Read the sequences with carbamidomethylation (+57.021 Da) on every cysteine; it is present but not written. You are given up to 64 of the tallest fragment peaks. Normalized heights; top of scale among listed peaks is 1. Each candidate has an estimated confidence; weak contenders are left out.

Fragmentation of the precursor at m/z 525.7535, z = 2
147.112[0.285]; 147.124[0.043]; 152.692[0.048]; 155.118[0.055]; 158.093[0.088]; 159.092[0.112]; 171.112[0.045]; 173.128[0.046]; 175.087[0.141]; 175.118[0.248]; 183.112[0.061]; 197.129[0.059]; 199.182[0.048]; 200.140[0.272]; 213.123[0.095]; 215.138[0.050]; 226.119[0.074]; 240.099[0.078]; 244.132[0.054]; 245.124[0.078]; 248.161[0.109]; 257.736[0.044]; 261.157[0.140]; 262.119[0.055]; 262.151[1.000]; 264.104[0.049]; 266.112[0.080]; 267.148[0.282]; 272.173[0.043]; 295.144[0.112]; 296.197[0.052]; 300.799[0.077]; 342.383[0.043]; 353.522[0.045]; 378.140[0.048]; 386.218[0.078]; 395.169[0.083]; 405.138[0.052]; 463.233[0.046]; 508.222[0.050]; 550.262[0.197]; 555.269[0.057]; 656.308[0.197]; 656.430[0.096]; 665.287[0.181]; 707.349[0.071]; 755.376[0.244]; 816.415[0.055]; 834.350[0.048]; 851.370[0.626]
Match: AKWDSW(+15.99)NK
Reliability: 90%
Mods: oxidation on W6
Elemental formula: C48H67N13O14
Precursor error: -0.6 ppm
Intensity explained: 34%
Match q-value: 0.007
Fragment assignments: 147.112 [y1]; 159.092 [immonium W]; 183.112 [b2-NH3]; 200.140 [b2]; 244.132 [y2-NH3]; 261.157 [y2]; 386.218 [b3]; 405.138 [internal DSW(+15.99)]; 463.233 [y3]; 550.262 [y4]; 665.287 [y5]; 834.350 [y6-NH3]; 851.370 [y6]

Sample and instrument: The sample was taken from Rattus norvegicus. Digest: trypsin. MS2 spectra: HCD, acquired on Q Exactive.